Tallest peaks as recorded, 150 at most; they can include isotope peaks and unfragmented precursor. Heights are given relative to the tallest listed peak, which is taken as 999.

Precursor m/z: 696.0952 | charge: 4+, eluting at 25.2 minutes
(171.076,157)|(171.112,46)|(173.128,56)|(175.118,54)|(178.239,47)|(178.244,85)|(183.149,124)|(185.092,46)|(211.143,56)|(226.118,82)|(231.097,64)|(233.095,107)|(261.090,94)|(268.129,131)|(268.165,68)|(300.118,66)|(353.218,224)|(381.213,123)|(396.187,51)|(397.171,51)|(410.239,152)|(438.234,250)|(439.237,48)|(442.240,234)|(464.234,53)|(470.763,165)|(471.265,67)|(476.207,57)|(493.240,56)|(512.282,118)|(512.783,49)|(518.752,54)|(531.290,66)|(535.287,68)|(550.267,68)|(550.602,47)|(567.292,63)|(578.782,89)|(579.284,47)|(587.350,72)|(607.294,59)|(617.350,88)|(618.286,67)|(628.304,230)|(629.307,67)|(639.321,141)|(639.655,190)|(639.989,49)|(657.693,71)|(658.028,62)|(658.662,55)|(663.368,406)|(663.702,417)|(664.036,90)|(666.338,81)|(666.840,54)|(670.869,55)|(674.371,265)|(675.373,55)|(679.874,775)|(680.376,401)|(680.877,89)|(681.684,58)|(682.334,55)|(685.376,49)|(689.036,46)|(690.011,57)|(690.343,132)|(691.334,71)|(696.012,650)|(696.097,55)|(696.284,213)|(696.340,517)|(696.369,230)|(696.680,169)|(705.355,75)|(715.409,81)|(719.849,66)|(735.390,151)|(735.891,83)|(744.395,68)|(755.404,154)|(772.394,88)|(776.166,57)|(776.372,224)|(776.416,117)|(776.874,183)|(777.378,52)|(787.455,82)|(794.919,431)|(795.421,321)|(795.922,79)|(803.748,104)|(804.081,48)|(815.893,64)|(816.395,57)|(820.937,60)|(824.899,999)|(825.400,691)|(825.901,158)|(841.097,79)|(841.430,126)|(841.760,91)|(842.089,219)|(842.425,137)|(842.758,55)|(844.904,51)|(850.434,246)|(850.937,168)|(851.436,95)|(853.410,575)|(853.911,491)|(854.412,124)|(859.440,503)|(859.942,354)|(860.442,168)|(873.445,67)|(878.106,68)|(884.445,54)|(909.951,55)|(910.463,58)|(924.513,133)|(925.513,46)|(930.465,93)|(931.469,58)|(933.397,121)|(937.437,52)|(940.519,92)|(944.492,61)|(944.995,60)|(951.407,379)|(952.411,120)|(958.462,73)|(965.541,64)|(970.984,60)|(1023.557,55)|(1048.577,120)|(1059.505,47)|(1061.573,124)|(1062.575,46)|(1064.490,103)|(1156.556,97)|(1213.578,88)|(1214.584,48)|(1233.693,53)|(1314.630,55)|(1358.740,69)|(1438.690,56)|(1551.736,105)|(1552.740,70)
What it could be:
* METKTESSGIETEPTVHHLPLSTEK | 99%
Mods: none; Matched intensity: 32%; Bonds covered: 12 of 24
Peak labels:
233.095 a2
261.090 b2
464.234 y4
476.207 b9++
531.290 y9++
670.869 y12-H2O++
674.371 y6
675.373 y6 isotope
679.874 y12++
680.376 y12++ isotope
680.877 y12++ 2nd isotope
685.376 int(PTVHHL)
696.097 prec++++
735.390 y13-H2O++
735.891 y13-H2O++ isotope
744.395 y13++
787.455 y7
794.919 y14++
795.421 y14++ isotope
795.922 y14++ 2nd isotope
841.097 y23+++
841.430 y23+++ isotope
841.760 y23+++ 2nd isotope
842.089 y23+++ 3rd isotope
850.434 y15-H2O++
850.937 y15-H2O++ isotope
851.436 y15-H2O++ 2nd isotope
859.440 y15++
859.942 y15++ isotope
860.442 y15++ 2nd isotope
924.513 y8
925.513 y8 isotope
933.397 b9-H2O
944.492 y17++
944.995 y17++ isotope
951.407 b9
952.411 b9 isotope
1061.573 y9
1062.575 y9 isotope
1064.490 b10
1358.740 y12

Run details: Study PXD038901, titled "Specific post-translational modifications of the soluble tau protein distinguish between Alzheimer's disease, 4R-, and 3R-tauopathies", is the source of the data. The sample material stems from Homo sapiens. The sample: material: post mortem brain cortex. Cleaved with trypsin. Which instrument and fragmentation? Orbitrap Fusion Lumos and HCD.